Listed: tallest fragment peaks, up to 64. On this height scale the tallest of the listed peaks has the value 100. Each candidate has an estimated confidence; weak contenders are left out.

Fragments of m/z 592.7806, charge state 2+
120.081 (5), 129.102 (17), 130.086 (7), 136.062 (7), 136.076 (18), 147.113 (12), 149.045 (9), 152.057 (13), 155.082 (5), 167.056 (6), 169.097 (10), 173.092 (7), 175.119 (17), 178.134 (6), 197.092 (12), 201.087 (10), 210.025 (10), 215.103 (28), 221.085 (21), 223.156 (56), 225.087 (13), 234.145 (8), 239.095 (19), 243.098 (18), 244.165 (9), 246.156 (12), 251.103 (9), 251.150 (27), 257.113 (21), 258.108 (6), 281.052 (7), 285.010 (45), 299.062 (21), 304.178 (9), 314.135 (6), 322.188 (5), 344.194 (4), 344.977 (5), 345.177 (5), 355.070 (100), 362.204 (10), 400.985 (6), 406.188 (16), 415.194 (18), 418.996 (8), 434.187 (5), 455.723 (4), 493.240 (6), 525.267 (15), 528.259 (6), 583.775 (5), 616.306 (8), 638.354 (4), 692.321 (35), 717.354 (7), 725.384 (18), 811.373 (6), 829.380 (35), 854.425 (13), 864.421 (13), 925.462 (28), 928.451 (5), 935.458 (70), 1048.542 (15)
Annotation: 175.119 (y1 +R) | 246.156 (y2 +A) | 692.321 (y6) | 829.380 (y7 +H) | 415.194 (y7²⁺) | 928.451 (y8 +V) | 257.113 (b2 +[Acetyl]-DV) | 493.240 (b4 +VH) | 811.373 (y7-H2O) | 406.188 (y7-H2O²⁺) | 455.723 (y8-H2O²⁺) | 583.775 (precursor-H2O²⁺)
Possible peptides:
1. [Acetyl]-DVVHTSEEAR (low)

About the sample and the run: Sample: Homo sapiens. Recorded for this sample: strain: MOLM-14; material: cells; genotype: NRAS G12C; extract: multiplexed kinase inhibitor bead enrichment. Digested with trypsin. Fragment spectra were generated by HCD and measured on Q Exactive HF.